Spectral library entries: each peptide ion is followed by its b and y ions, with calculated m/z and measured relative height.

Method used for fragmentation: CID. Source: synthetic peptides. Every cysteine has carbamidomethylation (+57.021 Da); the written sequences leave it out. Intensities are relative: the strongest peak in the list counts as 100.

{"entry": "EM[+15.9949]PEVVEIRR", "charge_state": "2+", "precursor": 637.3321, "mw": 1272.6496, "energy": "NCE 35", "productMz": [277.0853,331.2201,336.7112,374.1380,386.2454,444.3041,499.2931,503.1806,550.2762,573.3467,602.2490,672.4152,701.3174,771.4835,830.3600,900.5261,943.4441,997.5789,1099.5452,1144.6143], "rel_int": [9,3,2,6,17,30,49,8,6,100,16,9,6,14,10,2,2,13,23,16], "label": ["b2+","y2+","y5++","b3+","y6++","y3+","y8++","b4+","b9++","y4+","b5+","y5+","b6+","y6+","b7+","y7+","b8+","y8+","b9+","y9+"]}

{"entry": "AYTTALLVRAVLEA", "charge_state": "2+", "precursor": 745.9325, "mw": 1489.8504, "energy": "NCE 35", "productMz": [219.0975,332.1816,431.2500,495.2926,502.2871,508.2402,530.8111,578.3585,580.3453,621.3243,628.8823,636.8873,658.3882,701.4086,710.4139,734.4083,757.4567,833.4767,870.5407,983.6248,989.5778,1060.6150,1159.6833,1272.7675], "rel_int": [1,17,2,2,5,1,6,1,22,4,5,33,17,100,3,5,10,8,6,4,14,11,58,29], "label": ["y2+","y3+","y4+","b9++","y5+","b5+","b10++","y11++","b11++","b6+","y12++","b12++","y6+","b13++","y13++","b7+","y7+","b8+","y8+","y9+","b9+","b10+","b11+","b12+"]}

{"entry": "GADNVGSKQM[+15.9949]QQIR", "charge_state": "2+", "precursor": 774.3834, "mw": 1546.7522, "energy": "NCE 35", "productMz": [288.2030,416.2616,429.2092,457.2041,514.2256,544.3202,546.2849,595.8192,601.2576,652.8406,691.3556,710.3541,729.3526,819.4141,857.4112,947.5091,1034.5411,1091.5626,1373.6478], "rel_int": [7,14,7,21,14,21,36,21,7,86,29,36,14,64,14,21,29,100,14], "label": ["y2+","y3+","b9++","b5+","b6+","y4+","y9++","y10++","b7+","y11++","y5+","y12++","b8+","y6+","b9+","y7+","y8+","y9+","b13+"]}

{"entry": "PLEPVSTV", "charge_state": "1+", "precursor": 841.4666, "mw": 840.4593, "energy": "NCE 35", "productMz": [306.1660,340.1867,437.2395,502.2871,536.3079,623.3399,631.3297,724.3876], "rel_int": [4,16,4,100,26,23,10,36], "label": ["y3+","b3+","b4+","y5+","b5+","b6+","y6+","b7+"]}

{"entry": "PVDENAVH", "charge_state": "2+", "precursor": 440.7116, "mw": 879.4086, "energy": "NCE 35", "productMz": [156.0768,197.1284,255.1452,285.1375,312.1554,326.1823,392.1852,555.2409,569.2678,626.2780,684.2947,725.3464,783.3632], "rel_int": [32,26,6,1,14,3,3,2,10,6,100,12,15], "label": ["y1+","b2+","y2+","y5++","b3+","y3+","y7++","b5+","y5+","b6+","y6+","b7+","y7+"]}

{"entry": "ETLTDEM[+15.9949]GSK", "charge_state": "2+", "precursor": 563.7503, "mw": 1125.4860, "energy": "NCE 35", "productMz": [231.0975,234.1448,291.1663,344.1816,392.1631,438.2017,445.2293,448.7051,499.2290,567.2443,682.2712,783.3189,896.4030,980.3877], "rel_int": [5,3,18,2,13,20,3,37,2,2,100,86,21,1], "label": ["b2+","y2+","y3+","b3+","y7++","y4+","b4+","y8++","y9++","y5+","y6+","y7+","y8+","b9+"]}

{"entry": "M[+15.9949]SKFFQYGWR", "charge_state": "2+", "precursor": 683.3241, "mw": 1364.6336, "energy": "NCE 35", "productMz": [235.0747,329.1569,361.1983,363.1697,418.2197,428.7086,474.7178,502.2429,503.2286,510.2381,566.2903,581.2831,596.2682,609.8063,657.3065,709.3416,785.3651,856.4100,948.4284,1003.4785,1005.4499,1131.5735,1191.5292,1218.6055], "rel_int": [5,2,4,6,18,10,4,7,1,16,52,31,4,10,10,28,5,75,7,100,6,11,5,4], "label": ["b2+","b5++","y2+","b3+","y3+","y6++","b7++","y7++","b8++","b4+","y8++","y4+","b9++","y9++","b5+","y5+","b6+","y6+","b7+","y7+","b8+","y8+","b9+","y9+"]}

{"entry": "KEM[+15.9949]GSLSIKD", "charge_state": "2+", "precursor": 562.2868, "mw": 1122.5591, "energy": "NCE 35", "productMz": [262.1397,375.2238,405.1802,462.2558,495.7681,498.2393,549.2337,575.3399,662.3719,719.3934,749.3498,862.4339,866.4288,990.5289,995.4714], "rel_int": [20,6,2,8,31,5,3,2,11,4,16,100,9,1,18], "label": ["y2+","y3+","b3+","y4+","b9++","y9++","b5+","y5+","y6+","y7+","b7+","b8+","y8+","b9+","y9+"]}

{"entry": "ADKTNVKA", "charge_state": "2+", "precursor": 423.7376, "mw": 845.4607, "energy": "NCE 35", "productMz": [218.1499,315.1663,330.7056,379.2138,388.2191,416.2140,532.3090,629.3253], "rel_int": [2,6,100,4,6,4,4,10], "label": ["y2+","b3+","y6++","b7++","y7++","b4+","y5+","b6+"]}

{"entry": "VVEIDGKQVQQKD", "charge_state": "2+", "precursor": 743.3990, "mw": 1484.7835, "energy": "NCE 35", "productMz": [262.1397,328.1867,373.1956,390.1983,435.2400,441.2708,465.7538,518.2569,523.2673,548.8035,556.2977,579.8093,613.3192,617.3253,644.3306,676.8802,693.8648,869.4727,873.4789,930.5003,968.5411,1045.5272,1096.5997,1158.6113,1224.6583,1287.6539], "rel_int": [21,48,16,12,4,18,11,23,11,16,36,61,14,29,100,41,50,21,14,86,62,77,41,23,55,23], "label": ["y2+","b3+","y6++","y3+","b8++","b4+","y8++","y4+","y9++","b10++","b5+","y10++","b6+","y5+","y11++","b12++","y12++","b8+","y7+","y8+","b9+","y9+","b10+","y10+","b11+","y11+"]}

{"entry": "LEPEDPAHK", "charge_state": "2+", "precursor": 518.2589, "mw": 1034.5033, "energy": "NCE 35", "productMz": [243.1339,397.1956,452.2616,567.2885,584.2562,793.3839], "rel_int": [13,100,6,1,2,40], "label": ["b2+","y7++","y4+","y5+","b5+","y7+"]}